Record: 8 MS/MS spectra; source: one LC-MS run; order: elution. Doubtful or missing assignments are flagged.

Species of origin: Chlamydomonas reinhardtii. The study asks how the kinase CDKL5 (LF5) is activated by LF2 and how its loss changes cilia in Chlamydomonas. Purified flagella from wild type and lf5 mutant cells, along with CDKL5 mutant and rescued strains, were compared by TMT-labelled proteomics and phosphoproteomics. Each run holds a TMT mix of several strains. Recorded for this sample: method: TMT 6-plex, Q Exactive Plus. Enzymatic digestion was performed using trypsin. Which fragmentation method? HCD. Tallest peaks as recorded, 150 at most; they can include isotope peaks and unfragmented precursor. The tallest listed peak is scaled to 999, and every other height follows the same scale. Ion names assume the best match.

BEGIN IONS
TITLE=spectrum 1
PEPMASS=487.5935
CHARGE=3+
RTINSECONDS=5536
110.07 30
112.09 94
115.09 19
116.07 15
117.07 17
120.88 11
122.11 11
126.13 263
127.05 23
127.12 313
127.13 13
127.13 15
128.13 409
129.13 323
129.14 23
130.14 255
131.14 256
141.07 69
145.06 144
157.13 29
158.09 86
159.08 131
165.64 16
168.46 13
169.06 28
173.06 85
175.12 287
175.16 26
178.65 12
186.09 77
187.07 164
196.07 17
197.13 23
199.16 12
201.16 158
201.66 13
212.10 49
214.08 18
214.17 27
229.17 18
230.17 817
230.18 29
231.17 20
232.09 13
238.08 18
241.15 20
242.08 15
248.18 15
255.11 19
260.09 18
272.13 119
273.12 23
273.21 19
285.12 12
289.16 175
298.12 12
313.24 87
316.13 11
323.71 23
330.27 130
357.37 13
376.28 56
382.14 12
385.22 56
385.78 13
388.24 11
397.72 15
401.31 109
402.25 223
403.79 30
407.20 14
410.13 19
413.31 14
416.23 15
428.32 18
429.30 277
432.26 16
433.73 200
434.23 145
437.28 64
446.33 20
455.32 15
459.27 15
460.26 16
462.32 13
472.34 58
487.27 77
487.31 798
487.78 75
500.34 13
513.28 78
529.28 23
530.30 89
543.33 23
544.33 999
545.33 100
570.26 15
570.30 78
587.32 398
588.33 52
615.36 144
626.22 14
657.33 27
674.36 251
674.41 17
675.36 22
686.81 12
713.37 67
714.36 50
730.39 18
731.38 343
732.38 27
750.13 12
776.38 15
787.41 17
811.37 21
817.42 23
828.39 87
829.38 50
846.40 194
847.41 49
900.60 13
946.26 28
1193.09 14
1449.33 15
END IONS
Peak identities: 112.09 -> imm R-NH3; 117.07 -> internal GS-CO; 126.13 -> reporter; 127.05 -> internal GS-H2O; 127.12 -> reporter; 127.13 -> reporter; 127.13 -> reporter; 128.13 -> reporter; 129.13 -> reporter; 129.14 -> reporter; 130.14 -> reporter; 131.14 -> reporter; 145.06 -> internal GS; 158.09 -> y1-NH3; 159.08 -> internal AD-CO; 173.06 -> internal DG; 175.12 -> y1; 186.09 -> internal GQ; 187.07 -> internal AD; 230.17 -> whole tag; 231.17 -> whole tag 13C; 242.08 -> internal DGS-H2O; 255.11 -> internal SGQ-H2O; 260.09 -> internal DGS; 272.13 -> y2-NH3; 273.12 -> internal SGQ; 289.16 -> y2; 330.27 -> a1; 385.22 -> y3-NH3; 401.31 -> a2; 402.25 -> y3; 429.30 -> b2; 513.28 -> y4-NH3; 530.30 -> y4; 544.33 -> b3; 545.33 -> b3 13C; 570.30 -> y5-NH3; 587.32 -> y5; 588.33 -> y5 13C; 615.36 -> b4; 657.33 -> y6-NH3; 674.36 -> y6; 675.36 -> y6 13C; 713.37 -> b5-NH3; 714.36 -> y7-NH3; 730.39 -> b5; 731.38 -> y7; 732.38 -> y7 13C; 787.41 -> b6; 828.39 -> y8-H2O; 846.40 -> y8; 847.41 -> y8 13C
First choice: K[TMT6plex]ADADGSGQLNR
Chance of being right: 75%
Next best: [TMT6plex]-KADADGSGQLNR [20%]
These differ only in where the modification sits.
Neutral mass: 1459.759 Da

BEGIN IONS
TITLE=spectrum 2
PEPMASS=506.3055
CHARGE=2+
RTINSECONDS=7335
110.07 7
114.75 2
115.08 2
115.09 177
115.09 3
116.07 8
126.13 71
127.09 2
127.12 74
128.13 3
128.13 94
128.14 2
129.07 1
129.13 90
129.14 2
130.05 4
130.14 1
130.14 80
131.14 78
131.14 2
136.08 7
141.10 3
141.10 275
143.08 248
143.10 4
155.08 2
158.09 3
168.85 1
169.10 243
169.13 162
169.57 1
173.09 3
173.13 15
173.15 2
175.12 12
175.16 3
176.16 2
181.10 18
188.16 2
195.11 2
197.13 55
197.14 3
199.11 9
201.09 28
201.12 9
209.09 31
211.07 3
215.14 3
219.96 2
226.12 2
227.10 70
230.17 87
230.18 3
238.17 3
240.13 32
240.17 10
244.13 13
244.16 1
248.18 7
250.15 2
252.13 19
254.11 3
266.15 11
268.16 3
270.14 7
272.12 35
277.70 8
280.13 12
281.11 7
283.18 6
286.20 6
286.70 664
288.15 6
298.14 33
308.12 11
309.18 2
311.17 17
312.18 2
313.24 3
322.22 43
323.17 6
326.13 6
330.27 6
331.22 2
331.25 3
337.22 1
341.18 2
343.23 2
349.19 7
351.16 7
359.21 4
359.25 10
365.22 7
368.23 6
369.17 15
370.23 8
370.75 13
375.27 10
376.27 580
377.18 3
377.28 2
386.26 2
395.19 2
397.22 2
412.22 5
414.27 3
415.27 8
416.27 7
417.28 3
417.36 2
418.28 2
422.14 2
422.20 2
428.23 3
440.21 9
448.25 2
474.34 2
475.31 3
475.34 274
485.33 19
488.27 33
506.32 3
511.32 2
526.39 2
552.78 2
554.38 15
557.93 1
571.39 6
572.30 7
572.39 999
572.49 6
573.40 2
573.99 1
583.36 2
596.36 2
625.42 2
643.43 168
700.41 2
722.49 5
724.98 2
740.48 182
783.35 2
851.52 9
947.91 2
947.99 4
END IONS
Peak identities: 115.09 -> a2; 126.13 -> reporter; 127.12 -> reporter; 128.13 -> reporter; 128.13 -> reporter; 128.14 -> reporter; 129.13 -> reporter; 129.14 -> reporter; 130.14 -> reporter; 130.14 -> reporter; 131.14 -> reporter; 131.14 -> reporter; 141.10 -> internal PA-CO; 143.08 -> b2; 169.10 -> internal PA; 169.13 -> internal PV-CO; 173.09 -> internal AE-CO; 197.13 -> internal PV; 199.11 -> internal EP-CO; 201.09 -> internal AE; 209.09 -> internal EP-H2O; 227.10 -> internal EP; 230.17 -> whole tag; 244.13 -> a3; 254.11 -> b3-H2O; 266.15 -> internal PAP; 268.16 -> internal APV; 272.12 -> b3; 280.13 -> internal AEP-H2O; 298.14 -> internal AEP; 322.22 -> y4 2+; 341.18 -> a4; 351.16 -> b4-H2O; 359.25 -> y1-NH3; 365.22 -> internal PAPV; 369.17 -> b4; 370.75 -> y5 2+; 376.27 -> y1; 377.28 -> y1 13C; 395.19 -> internal EPAP; 412.22 -> a5; 422.20 -> b5-H2O; 440.21 -> b5; 475.34 -> y2; 554.38 -> y3-H2O; 572.39 -> y3; 573.40 -> y3 13C; 625.42 -> y4-H2O; 643.43 -> y4; 740.48 -> y5; 851.52 -> y6-H2O
First choice: AAEPAPVK[TMT6plex]
Chance of being right: 99%
Theoretical neutral mass: 1010.5963 Da | Precursor mass error: +0.1 ppm | Neutral mass: 1010.596 Da

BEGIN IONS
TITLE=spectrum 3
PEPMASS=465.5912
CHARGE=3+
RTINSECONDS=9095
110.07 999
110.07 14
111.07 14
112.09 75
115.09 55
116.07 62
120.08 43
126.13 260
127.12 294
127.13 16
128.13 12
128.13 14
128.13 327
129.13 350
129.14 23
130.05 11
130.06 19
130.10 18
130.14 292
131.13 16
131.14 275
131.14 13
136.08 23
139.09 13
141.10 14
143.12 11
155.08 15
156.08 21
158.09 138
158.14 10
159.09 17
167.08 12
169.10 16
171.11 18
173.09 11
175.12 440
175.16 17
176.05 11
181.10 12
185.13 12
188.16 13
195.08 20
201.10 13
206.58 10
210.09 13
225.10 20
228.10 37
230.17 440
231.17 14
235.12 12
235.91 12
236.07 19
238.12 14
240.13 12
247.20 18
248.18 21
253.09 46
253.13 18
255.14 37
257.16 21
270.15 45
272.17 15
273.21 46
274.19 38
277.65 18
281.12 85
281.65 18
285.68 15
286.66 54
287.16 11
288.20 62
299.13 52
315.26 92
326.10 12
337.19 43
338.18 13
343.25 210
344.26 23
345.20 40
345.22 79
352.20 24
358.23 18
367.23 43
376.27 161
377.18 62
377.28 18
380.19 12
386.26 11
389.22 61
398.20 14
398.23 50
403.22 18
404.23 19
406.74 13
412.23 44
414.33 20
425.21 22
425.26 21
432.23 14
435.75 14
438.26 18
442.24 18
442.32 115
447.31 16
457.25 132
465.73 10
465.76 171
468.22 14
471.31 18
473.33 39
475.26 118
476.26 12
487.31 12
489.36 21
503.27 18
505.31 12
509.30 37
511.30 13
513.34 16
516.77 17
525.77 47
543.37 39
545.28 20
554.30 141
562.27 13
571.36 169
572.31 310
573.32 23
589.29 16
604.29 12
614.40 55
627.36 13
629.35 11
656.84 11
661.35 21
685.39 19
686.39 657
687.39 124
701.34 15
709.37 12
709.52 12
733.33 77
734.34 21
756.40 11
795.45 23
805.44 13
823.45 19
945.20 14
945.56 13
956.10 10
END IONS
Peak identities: 110.07 -> imm H; 111.07 -> imm H 13C; 112.09 -> imm R-NH3; 126.13 -> reporter; 127.12 -> reporter; 127.13 -> reporter; 128.13 -> reporter; 128.13 -> reporter; 128.13 -> reporter; 129.13 -> reporter; 129.14 -> reporter; 130.14 -> reporter; 131.13 -> reporter; 131.14 -> reporter; 131.14 -> reporter; 143.12 -> internal AV-CO; 158.09 -> y1-NH3; 171.11 -> internal AV; 175.12 -> y1; 225.10 -> internal DH-CO; 228.10 -> internal P[Oxidation]N; 230.17 -> whole tag; 231.17 -> whole tag 13C; 253.09 -> internal DH; 257.16 -> y2-NH3; 274.19 -> y2; 286.66 -> y5 2+; 299.13 -> internal P[Oxidation]NA; 315.26 -> a1; 343.25 -> b1; 344.26 -> b1 13C; 345.22 -> y3; 398.20 -> internal P[Oxidation]NAV; 403.22 -> b5-H2O 2+; 412.23 -> b5 2+; 414.33 -> a2; 442.24 -> y4-NH3; 442.32 -> b2; 468.22 -> y8-H2O 2+; 516.77 -> b7-H2O 2+; 525.77 -> b7 2+; 543.37 -> a3; 571.36 -> b3; 572.31 -> y5; 573.32 -> y5 13C; 686.39 -> b4; 687.39 -> b4 13C; 709.37 -> y6; 795.45 -> a5; 805.44 -> b5-H2O; 823.45 -> b5
First choice: [TMT6plex]-LVEDHP[Oxidation]NAVR
Chance of being right: 70%
Next best: other [30%]
Neutral mass: 1393.752 Da

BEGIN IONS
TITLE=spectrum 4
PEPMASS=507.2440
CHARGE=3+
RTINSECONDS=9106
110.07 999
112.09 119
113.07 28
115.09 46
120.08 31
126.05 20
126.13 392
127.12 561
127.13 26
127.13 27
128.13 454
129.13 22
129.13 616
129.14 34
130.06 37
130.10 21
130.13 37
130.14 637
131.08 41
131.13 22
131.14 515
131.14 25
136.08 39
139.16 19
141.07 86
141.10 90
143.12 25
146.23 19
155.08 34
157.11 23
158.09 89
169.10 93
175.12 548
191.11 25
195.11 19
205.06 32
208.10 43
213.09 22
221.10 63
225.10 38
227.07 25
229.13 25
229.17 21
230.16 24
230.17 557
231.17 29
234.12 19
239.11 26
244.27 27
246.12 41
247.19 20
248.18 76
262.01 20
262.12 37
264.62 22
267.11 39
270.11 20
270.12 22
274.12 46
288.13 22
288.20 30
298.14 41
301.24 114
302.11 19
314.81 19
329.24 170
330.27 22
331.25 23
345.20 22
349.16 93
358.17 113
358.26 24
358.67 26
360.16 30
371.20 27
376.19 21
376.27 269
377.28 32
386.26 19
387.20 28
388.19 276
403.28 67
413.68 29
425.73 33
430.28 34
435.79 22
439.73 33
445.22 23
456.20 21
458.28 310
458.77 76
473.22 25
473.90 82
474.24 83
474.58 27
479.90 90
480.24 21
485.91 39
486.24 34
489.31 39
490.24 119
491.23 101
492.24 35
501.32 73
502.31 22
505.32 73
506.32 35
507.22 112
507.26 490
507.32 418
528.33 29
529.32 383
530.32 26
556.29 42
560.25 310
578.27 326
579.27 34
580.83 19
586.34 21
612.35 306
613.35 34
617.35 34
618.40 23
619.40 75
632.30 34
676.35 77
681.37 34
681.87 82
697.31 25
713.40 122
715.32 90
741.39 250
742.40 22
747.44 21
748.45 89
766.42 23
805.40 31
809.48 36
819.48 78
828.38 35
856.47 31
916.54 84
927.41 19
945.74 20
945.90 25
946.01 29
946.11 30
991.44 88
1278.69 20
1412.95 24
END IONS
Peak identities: 110.07 -> imm H; 112.09 -> imm R-NH3; 126.13 -> reporter; 127.12 -> reporter; 127.13 -> reporter; 127.13 -> reporter; 128.13 -> reporter; 129.13 -> reporter; 129.13 -> reporter; 129.14 -> reporter; 130.13 -> reporter; 130.14 -> reporter; 131.13 -> reporter; 131.14 -> reporter; 131.14 -> reporter; 157.11 -> y1-H2O; 158.09 -> y1-NH3; 175.12 -> y1; 225.10 -> internal HS; 230.17 -> whole tag; 231.17 -> whole tag 13C; 239.11 -> internal EH-CO; 246.12 -> y3 2+; 267.11 -> internal EH; 301.24 -> a1; 329.24 -> b1; 349.16 -> y5-H2O 2+; 358.17 -> y5 2+; 358.67 -> y5 2+ 13C; 413.68 -> y6-H2O 2+; 430.28 -> a2; 458.28 -> b2; 485.91 -> prec-CH4SO 3+; 486.24 -> prec-CH4SO 3+ 13C; 491.23 -> y3; 492.24 -> y3 13C; 501.32 -> a3; 529.32 -> b3; 530.32 -> b3 13C; 560.25 -> y4-H2O; 578.27 -> y4; 579.27 -> y4 13C; 612.35 -> b4-CH4SO; 613.35 -> b4-CH4SO 13C; 676.35 -> b4; 697.31 -> y5-H2O; 715.32 -> y5; 741.39 -> b5-CH4SO; 742.40 -> b5-CH4SO 13C; 805.40 -> b5
First choice: [TMT6plex]-VEAM[Oxidation]EHSW[Oxidation]NR
Chance of being right: 50%
Next best: other [50%]
Neutral mass: 1518.710 Da

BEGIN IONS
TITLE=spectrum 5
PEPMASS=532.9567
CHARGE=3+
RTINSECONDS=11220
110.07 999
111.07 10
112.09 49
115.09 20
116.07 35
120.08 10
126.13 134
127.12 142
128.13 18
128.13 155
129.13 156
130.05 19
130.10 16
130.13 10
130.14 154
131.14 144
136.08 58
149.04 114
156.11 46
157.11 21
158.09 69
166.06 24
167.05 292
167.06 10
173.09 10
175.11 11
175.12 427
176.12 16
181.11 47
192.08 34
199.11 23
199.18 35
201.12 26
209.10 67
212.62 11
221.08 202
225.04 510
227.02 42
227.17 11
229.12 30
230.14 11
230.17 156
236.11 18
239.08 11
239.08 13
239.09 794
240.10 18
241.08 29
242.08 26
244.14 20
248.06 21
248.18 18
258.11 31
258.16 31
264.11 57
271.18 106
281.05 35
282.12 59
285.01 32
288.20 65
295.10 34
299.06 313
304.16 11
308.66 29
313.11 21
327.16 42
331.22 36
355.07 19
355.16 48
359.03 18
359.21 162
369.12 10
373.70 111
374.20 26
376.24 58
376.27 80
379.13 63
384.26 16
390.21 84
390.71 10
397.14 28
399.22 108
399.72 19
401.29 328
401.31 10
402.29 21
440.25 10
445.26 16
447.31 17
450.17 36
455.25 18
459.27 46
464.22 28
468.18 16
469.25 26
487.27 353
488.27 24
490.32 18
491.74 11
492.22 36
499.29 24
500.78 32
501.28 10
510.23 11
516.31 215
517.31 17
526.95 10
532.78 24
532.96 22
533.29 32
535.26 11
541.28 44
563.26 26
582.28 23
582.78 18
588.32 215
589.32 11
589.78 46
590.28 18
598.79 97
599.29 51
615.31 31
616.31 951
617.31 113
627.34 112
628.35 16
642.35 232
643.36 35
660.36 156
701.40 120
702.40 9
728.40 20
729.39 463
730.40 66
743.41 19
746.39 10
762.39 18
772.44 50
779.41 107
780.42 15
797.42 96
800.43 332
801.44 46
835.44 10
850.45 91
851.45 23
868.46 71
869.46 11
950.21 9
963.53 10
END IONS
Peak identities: no ion series assigned
First choice: not identified
Neutral mass: 1595.848 Da

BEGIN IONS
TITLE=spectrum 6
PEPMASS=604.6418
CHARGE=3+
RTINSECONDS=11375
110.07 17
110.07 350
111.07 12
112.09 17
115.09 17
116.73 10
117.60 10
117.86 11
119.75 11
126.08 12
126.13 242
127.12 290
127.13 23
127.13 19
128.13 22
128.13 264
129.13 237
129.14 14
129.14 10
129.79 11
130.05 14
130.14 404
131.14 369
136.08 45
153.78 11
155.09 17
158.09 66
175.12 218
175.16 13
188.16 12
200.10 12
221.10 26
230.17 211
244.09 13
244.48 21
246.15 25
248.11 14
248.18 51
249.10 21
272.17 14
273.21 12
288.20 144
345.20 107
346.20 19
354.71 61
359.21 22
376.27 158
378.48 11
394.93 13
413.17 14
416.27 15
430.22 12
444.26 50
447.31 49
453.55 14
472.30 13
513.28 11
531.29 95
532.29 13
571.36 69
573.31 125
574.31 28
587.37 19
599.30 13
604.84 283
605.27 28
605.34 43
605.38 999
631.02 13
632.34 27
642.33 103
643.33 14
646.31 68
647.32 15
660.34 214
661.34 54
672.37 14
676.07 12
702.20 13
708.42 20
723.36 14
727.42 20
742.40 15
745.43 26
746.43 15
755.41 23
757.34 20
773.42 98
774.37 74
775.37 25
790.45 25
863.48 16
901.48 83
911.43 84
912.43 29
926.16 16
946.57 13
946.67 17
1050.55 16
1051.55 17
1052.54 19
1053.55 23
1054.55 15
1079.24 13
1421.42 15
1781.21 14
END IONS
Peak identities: 110.07 -> imm H; 111.07 -> imm H 13C; 112.09 -> imm R-NH3; 126.13 -> reporter; 127.12 -> reporter; 127.13 -> reporter; 127.13 -> reporter; 128.13 -> reporter; 128.13 -> reporter; 129.13 -> reporter; 129.14 -> reporter; 129.14 -> reporter; 130.14 -> reporter; 131.14 -> reporter; 158.09 -> y1-NH3; 175.12 -> y1; 230.17 -> whole tag; 244.09 -> internal QN[Deamidated]; 288.20 -> y2; 345.20 -> b1; 346.20 -> b1 13C; 416.27 -> a2; 444.26 -> b2; 513.28 -> y4-H2O; 531.29 -> y4; 532.29 -> y4 13C; 573.31 -> b3; 574.31 -> b3 13C; 632.34 -> a4; 642.33 -> b4-H2O; 643.33 -> b4-H2O 13C; 646.31 -> y5; 647.32 -> y5 13C; 660.34 -> b4; 661.34 -> b4 13C; 745.43 -> a5; 746.43 -> a5 13C; 755.41 -> b5-H2O; 757.34 -> y6-NH3; 773.42 -> b5; 774.37 -> y6; 775.37 -> y6 13C; 901.48 -> b6; 911.43 -> y7; 912.43 -> y7 13C
First choice: [TMT6plex]-DVESLQHQN[Deamidated]NELR
Chance of being right: 99%
Theoretical neutral mass: 1810.9012 Da | Precursor mass error: +1.3 ppm | Neutral mass: 1810.904 Da

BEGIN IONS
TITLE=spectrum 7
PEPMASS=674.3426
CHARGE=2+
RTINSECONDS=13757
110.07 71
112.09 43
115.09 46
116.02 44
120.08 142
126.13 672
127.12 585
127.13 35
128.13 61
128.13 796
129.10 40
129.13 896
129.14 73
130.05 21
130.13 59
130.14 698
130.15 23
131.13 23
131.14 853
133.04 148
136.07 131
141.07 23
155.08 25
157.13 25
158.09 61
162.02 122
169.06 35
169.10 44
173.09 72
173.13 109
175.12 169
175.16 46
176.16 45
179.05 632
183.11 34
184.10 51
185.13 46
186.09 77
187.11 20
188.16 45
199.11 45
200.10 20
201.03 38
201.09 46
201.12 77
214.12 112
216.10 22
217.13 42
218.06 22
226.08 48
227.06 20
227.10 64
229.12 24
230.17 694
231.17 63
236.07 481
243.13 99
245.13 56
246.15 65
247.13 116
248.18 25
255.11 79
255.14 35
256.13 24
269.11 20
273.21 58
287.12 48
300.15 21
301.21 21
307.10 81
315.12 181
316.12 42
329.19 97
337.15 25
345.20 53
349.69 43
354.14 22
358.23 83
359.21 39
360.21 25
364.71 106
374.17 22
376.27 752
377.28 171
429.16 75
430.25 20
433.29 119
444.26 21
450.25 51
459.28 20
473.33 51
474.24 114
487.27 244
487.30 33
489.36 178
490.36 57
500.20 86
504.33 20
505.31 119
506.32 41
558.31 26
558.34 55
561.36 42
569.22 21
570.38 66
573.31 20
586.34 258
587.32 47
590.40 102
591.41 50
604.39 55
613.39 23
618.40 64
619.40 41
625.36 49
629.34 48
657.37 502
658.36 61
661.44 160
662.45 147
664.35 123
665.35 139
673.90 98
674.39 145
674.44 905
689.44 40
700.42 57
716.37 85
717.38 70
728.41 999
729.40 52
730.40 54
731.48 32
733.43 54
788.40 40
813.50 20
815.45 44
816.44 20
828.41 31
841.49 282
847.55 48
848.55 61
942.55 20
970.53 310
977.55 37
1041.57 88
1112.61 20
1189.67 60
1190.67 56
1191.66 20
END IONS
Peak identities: 126.13 -> reporter; 127.12 -> reporter; 127.13 -> reporter; 128.13 -> reporter; 128.13 -> reporter; 129.13 -> reporter; 129.14 -> reporter; 130.13 -> reporter; 130.14 -> reporter; 130.15 -> reporter; 131.13 -> reporter; 131.14 -> reporter; 133.04 -> imm C(cam); 179.05 -> y1; 200.10 -> internal AAG; 218.06 -> y2-H2O; 230.17 -> whole tag; 231.17 -> whole tag 13C; 236.07 -> y2; 300.15 -> internal EVA; 307.10 -> y3; 358.23 -> b1; 459.28 -> a2; 487.27 -> b2; 558.34 -> a3; 586.34 -> b3; 657.37 -> b4; 700.42 -> a5; 728.41 -> b5; 813.50 -> a6; 841.49 -> b6; 942.55 -> a7; 970.53 -> b7; 1041.57 -> b8; 1112.61 -> b9
First choice: [TMT6plex]-QEVAALEAAGC[Carbamidomethyl]
Chance of being right: 99%
Theoretical neutral mass: 1346.6703 Da | Precursor mass error: +0.3 ppm | Neutral mass: 1346.671 Da

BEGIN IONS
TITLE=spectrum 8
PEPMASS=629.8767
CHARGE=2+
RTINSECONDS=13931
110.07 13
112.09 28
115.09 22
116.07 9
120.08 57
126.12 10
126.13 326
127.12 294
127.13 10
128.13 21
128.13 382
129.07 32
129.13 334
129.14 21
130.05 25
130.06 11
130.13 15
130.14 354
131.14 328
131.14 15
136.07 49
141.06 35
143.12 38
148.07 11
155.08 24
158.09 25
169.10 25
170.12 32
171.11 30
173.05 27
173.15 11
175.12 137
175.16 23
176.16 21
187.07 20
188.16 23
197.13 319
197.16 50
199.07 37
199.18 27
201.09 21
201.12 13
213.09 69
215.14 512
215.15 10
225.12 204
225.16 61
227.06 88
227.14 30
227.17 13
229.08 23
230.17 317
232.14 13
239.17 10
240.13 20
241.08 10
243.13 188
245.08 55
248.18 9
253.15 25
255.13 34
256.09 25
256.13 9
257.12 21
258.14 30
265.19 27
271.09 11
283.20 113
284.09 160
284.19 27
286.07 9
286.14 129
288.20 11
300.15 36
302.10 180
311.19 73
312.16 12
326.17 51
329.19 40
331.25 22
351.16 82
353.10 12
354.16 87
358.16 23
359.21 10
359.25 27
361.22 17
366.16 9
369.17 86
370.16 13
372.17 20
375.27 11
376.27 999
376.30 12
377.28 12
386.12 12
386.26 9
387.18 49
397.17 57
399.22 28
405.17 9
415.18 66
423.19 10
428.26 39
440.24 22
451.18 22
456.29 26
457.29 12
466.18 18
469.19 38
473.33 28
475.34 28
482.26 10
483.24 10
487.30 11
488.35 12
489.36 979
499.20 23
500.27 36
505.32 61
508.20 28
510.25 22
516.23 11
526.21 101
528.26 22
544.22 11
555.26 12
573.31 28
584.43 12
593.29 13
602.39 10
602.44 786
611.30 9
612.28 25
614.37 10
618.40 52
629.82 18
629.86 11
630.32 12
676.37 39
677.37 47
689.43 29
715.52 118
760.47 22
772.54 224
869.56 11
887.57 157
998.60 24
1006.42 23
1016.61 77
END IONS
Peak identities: 126.12 -> reporter; 126.13 -> reporter; 127.12 -> reporter; 127.13 -> reporter; 128.13 -> reporter; 128.13 -> reporter; 129.13 -> reporter; 129.14 -> reporter; 130.13 -> reporter; 130.14 -> reporter; 131.14 -> reporter; 131.14 -> reporter; 143.12 -> internal GL-CO; 171.11 -> internal GL; 173.05 -> internal DG; 199.18 -> internal LL-CO; 215.14 -> a2; 225.12 -> b2-H2O; 227.06 -> internal ED-H2O; 227.17 -> internal LL; 230.17 -> whole tag; 243.13 -> b2; 245.08 -> internal ED; 284.09 -> internal EDG-H2O; 284.19 -> internal GLL; 286.14 -> internal DGL; 302.10 -> internal EDG; 354.16 -> b3-H2O; 358.16 -> internal LED; 359.25 -> y1-NH3; 372.17 -> b3; 376.27 -> y1; 377.28 -> y1 13C; 399.22 -> internal DGLL; 415.18 -> internal LEDG; 469.19 -> b4-H2O; 489.36 -> y2; 516.23 -> a5; 526.21 -> b5-H2O; 544.22 -> b5; 584.43 -> y3-H2O; 602.44 -> y3; 715.52 -> y4; 772.54 -> y5; 869.56 -> y6-H2O; 887.57 -> y6; 998.60 -> y7-H2O; 1016.61 -> y7
First choice: ELEDGLLLK[TMT6plex]
Chance of being right: 99%
Theoretical neutral mass: 1257.7383 Da | Precursor mass error: +0.4 ppm | Neutral mass: 1257.739 Da